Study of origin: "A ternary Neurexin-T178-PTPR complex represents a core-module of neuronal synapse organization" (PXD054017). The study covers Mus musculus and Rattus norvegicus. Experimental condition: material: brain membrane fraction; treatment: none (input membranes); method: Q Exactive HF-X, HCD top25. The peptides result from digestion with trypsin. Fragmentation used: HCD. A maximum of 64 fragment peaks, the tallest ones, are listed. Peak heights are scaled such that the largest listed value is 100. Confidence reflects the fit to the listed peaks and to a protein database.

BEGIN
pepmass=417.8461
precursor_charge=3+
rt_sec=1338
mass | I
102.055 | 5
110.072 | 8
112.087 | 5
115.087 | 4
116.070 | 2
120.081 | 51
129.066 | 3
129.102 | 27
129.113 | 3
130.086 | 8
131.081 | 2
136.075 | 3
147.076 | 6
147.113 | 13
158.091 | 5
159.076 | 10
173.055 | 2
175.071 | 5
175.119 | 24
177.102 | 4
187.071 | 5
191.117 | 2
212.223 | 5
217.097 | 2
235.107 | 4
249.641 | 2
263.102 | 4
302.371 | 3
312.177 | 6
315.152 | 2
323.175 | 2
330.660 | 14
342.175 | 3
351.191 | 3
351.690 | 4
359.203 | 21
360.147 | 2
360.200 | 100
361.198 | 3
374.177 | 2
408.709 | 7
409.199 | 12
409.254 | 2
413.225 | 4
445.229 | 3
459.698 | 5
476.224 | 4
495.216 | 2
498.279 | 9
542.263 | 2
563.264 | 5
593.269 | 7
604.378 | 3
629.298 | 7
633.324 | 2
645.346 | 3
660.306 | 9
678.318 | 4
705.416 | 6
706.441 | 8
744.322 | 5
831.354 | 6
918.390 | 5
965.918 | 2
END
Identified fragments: {"y1 +R": 175.119, "y2 +H": 312.177, "y3 +T": 413.225, "y4 +E": 542.263, "y5 +S": 629.298, "y5^2": 315.152, "y6 +D": 744.322, "y7 +S": 831.354, "y8 +S": 918.390, "y8^2": 459.698, "y9^2 +A": 495.216, "b2 +FD": 263.102, "y1-NH3": 158.091, "a2": 235.107, "Imm-E": 102.055, "Imm-H": 110.072, "Imm-R-NH3": 112.087, "Imm-F": 120.081, "Imm-R": 129.113}
Rank 1: FDASSDSETHR (very strong)
Calculated mass: 1250.5164 Da | Error: +0.1 ppm | Matched intensity: 31% | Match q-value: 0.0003 | Organism: Mus musculus | Observed mass: 1250.516 Da | Order not fixed by the main ion series: F1-D2